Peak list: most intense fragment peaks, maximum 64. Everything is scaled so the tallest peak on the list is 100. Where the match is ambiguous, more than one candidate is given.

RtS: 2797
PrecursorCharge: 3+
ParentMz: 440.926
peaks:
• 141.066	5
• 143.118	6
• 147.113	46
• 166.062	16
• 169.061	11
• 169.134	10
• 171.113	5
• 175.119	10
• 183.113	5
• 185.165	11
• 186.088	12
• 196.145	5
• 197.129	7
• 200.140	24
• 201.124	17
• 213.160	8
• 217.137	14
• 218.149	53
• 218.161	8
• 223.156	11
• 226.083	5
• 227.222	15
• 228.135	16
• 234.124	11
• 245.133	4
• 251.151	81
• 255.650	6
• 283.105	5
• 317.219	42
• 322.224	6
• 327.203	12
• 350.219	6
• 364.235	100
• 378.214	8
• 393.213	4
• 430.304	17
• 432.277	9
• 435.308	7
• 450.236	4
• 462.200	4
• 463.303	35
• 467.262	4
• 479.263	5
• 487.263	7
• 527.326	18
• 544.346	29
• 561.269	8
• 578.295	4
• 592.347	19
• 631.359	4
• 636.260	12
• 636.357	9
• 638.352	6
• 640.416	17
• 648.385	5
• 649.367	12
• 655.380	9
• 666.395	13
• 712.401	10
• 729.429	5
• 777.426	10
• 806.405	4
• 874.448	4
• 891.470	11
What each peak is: y1+ +K (147.113), y2+ +A (218.149), y3+ +V (317.219), y4+ +L (430.304), y5+ +N (544.346), y7+ +GQ (729.429), b2+ +IH (251.151), b3+ +L (364.235), b4+ +V (463.303), b5+ +E (592.347), b6+ +G (649.367), b7+ +Q (777.426), b8+ +N (891.470), y2-H2O+ (200.140), y2-NH3+ (201.124), y6-NH3+ (655.380), y7-NH3+ (712.401), b6-H2O+ (631.359), b8-NH3+ (874.448), a2+ (223.156), a4+ (435.308), int VA-CO (143.118), int VA (171.113), int LV-CO (185.165), int GQ (186.088), int LV (213.160), int NL (228.135), int NLV (327.203), int HLV (350.219), int HLVE (479.263)
Candidate: IHLVEGQNLVAK, 0.99
Modified residues: none
Formula: C59H101N17O17
Share of listed intensity explained: 69%
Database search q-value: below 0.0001
Protein match: Extended synaptotagmin-1 isoform X1 (esyt1b, A0A8N7T8M6)
Residues: 623-634
Order not shown by the fragments: I1-H2

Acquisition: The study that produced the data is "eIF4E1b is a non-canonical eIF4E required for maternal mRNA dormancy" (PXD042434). The sample was prepared from Danio rerio. The digesting enzyme was trypsin. The fragmentation method was HCD.